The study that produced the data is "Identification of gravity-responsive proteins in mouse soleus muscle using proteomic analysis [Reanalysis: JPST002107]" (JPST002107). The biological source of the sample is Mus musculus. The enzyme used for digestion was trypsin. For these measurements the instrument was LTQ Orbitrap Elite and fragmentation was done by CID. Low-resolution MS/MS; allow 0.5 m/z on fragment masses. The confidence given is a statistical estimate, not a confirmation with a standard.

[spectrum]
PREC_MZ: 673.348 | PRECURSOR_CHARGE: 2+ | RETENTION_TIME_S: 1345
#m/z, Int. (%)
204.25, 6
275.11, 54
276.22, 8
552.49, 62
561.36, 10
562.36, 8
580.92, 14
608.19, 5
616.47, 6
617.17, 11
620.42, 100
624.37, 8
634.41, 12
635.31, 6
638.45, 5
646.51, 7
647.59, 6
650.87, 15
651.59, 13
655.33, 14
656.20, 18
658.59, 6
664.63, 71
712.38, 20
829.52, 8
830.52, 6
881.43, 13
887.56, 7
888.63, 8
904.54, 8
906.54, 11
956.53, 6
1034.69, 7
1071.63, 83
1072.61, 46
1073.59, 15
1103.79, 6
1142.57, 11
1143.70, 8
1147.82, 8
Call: none found